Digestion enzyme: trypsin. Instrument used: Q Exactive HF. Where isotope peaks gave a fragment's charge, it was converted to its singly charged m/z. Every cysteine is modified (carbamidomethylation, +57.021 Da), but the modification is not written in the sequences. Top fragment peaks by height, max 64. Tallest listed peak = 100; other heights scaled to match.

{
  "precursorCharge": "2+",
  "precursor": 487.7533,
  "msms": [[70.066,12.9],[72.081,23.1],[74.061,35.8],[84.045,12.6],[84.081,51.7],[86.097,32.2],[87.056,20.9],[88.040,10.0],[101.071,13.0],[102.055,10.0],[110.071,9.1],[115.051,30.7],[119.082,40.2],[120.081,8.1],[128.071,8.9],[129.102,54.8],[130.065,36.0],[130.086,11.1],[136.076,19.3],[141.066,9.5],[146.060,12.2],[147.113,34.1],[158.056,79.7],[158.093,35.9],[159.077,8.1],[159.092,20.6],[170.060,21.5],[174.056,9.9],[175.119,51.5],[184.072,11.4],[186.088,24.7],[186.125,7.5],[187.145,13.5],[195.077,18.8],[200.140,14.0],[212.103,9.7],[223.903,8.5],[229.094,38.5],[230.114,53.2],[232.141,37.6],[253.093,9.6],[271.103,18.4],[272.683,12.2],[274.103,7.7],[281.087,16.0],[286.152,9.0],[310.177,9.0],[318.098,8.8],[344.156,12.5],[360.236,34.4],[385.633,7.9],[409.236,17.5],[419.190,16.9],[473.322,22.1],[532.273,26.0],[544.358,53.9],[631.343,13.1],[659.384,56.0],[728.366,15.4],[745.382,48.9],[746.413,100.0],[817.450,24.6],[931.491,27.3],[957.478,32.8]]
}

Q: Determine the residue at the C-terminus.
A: It is arginine (R).

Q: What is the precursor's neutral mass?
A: M = (m/z − 1.00728) × 2 = 973.492 Da.

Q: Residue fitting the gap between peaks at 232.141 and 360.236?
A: The distance between the peaks is 128.095, which fits the residue mass of lysine (K), 128.095.

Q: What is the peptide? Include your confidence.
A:
1. [Carbamyl]-NASDALKGR, probability 0.90

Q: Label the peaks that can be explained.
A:
746.413  y7
158.056  b1
659.384  y6
544.358  y5
84.081  Imm-K-NH3
175.119  y1
229.094  b2
232.141  y2
158.093  y1-NH3
360.236  y3
86.097  Imm-L/I
817.450  y8
473.322  y4
87.056  Imm-N
409.236  y8++
272.683  y5++
88.040  Imm-D
274.103  internal ASD

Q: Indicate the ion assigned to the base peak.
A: The annotation at m/z 746.413 is y7, which stands for the last 7 residues (SDALKGR), charge 1+.